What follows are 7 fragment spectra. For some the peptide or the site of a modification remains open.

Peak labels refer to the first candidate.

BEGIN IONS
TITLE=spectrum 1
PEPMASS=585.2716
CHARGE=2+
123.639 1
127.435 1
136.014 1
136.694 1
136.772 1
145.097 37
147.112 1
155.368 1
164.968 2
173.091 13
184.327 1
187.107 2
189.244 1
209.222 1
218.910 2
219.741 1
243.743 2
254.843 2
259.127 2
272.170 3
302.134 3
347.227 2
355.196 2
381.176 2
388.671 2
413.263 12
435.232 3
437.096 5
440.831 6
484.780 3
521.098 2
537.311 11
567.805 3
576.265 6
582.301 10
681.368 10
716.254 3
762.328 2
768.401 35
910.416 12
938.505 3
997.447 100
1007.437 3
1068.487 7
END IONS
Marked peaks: no ion series assigned
ID: unassigned

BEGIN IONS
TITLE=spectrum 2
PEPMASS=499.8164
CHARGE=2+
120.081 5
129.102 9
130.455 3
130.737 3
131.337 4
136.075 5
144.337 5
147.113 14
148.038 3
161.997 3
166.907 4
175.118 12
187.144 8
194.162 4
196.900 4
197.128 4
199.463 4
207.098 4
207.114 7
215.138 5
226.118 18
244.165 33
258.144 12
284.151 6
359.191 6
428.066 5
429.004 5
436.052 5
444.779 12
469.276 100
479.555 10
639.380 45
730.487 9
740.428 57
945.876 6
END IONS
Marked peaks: no ion series assigned
ID: unidentified

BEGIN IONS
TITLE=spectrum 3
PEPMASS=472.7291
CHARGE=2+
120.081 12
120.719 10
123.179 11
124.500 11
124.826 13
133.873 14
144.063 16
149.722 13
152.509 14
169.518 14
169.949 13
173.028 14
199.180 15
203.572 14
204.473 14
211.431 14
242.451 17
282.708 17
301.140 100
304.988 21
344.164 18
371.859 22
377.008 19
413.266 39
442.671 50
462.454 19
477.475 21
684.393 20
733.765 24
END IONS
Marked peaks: no ion series assigned
ID: no peptide assigned

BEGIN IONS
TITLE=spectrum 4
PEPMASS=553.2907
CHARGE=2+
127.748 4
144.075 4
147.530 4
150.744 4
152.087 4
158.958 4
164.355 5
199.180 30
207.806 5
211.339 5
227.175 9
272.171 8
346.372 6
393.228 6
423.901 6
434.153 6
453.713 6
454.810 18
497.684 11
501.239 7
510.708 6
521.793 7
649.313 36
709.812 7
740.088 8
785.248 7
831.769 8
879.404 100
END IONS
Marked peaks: no ion series assigned
ID: unknown

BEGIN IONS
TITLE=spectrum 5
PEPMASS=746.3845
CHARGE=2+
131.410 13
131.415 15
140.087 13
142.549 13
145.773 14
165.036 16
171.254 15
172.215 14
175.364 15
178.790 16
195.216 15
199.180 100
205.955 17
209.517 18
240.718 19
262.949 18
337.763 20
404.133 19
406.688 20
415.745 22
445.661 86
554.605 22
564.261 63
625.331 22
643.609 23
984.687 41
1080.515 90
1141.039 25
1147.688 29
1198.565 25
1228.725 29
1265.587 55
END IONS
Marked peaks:
| m/z | ion |
|---|---|
| 564.261 | y5 |
| 1080.515 | y11 |
| 1265.587 | y13 |
| 199.180 | a2 |
ID: LIGQGSTTAVQSDSK
ID confidence: 60%

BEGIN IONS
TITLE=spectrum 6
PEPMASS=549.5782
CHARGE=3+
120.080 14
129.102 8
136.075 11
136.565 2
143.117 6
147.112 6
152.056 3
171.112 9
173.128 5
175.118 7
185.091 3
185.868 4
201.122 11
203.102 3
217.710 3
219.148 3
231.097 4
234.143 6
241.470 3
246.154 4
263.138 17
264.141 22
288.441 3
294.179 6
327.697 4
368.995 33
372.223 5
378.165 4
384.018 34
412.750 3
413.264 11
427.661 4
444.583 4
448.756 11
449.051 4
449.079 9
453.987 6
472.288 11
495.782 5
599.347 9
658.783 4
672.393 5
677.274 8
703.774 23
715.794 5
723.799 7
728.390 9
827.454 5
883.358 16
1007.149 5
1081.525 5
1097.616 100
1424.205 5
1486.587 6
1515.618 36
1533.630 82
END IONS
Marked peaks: no ion series assigned
ID: not identified

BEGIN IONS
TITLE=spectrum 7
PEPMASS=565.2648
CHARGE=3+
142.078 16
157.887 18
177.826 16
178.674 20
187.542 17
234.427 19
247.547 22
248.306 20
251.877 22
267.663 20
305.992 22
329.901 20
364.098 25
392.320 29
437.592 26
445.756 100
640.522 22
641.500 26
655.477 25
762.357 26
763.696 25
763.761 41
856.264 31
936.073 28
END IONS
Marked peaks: no ion series assigned
ID: unidentified

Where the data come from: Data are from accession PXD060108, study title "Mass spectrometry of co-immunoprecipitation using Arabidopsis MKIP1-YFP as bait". The sample analysed here came from Arabidopsis thaliana. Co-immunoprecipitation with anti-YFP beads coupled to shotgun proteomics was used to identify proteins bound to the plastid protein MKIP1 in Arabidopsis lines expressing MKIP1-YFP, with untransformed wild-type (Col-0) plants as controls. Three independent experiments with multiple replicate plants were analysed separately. Soluble leaf proteins immunoprecipitated with anti-YFP µMACS beads; TCA precipitation, microwave trypsin digestion, optional Phoenix cleanup; nanoAcquity C18 90-min gradient, Q Exactive DDA top12 HCD; MaxQuant. Proteins were digested with trypsin. Instrument used: Q Exactive. Processing: isotope clusters collapsed and converted to charge 1; other peaks left as measured.